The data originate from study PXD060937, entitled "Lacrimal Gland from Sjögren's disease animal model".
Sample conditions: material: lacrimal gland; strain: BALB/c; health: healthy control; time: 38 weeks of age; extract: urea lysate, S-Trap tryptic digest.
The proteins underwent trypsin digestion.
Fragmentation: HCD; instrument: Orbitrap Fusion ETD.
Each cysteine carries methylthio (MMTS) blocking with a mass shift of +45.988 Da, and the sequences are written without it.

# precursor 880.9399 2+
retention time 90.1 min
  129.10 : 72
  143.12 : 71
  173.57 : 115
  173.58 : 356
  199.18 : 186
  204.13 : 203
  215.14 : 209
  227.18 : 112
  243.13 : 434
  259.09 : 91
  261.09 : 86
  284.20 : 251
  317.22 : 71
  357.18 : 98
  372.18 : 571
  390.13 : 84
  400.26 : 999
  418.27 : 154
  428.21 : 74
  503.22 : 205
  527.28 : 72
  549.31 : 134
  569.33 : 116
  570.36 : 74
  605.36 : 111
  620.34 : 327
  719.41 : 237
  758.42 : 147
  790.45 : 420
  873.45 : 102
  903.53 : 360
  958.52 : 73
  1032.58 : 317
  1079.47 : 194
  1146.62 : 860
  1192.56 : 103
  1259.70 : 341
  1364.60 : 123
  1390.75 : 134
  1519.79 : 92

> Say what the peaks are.
204.13 (y_2), 400.26 (y_4), 570.36 (y_6), 758.42 (y_8), 873.45 (y_9), 1079.47 (y_11), 1192.56 (y_12), 1364.60 (y_14), 227.18 (b_2), 284.20 (b_3), 569.33 (b_6), 129.10 (y_1-H2O), 503.22 (y_10-NH3²⁺), 199.18 (a_2)

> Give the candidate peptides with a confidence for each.
ILGLGDLGCN(deam)GMGIPVGK (prob. 99%)

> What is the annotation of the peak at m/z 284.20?
Assignment for m/z 284.20: b_3, i.e. the first 3 residues (ILG), charge 1+.

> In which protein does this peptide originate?
NADP-dependent malic enzyme (Me1, P06801), residues 156 to 173.

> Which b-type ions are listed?
b2, b3 and b6.

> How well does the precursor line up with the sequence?
By calculation the m/z is 880.9408, which means an error of -1.0 ppm.